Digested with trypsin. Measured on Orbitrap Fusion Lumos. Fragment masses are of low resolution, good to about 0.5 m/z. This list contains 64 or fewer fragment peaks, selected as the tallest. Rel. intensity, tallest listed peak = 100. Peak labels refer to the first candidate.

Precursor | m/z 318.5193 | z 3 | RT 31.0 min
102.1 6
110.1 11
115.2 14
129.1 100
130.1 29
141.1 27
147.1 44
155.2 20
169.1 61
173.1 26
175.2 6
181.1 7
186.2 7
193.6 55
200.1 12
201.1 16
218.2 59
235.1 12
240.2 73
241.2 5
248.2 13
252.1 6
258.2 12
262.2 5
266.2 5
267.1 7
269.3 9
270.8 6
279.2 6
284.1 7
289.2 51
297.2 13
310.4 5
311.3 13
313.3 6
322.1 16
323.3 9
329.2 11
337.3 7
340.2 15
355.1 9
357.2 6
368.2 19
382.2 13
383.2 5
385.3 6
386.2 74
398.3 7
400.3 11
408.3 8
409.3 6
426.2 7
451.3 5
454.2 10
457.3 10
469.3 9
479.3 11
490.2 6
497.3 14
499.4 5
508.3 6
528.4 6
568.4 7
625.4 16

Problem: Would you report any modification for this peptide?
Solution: No, there is none to report.

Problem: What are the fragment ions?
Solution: 129.1 -> y1-H2O, 147.1 -> y1, 173.1 -> a2, 193.6 -> y4²⁺, 200.1 -> y2-H2O, 201.1 -> b2 or y2-NH3, 218.2 -> y2, 240.2 -> b5-H2O²⁺, 289.2 -> y3, 313.3 -> y7²⁺, 329.2 -> b3, 368.2 -> y4-H2O, 386.2 -> y4, 398.3 -> a4, 408.3 -> b4-H2O, 426.2 -> b4, 457.3 -> y5, 479.3 -> b5-H2O, 497.3 -> b5, 528.4 -> y6, 568.4 -> b6, 625.4 -> y7

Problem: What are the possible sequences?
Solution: AEKPAAPAAK (secure)

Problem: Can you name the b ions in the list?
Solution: b3, b4, b5 and b6.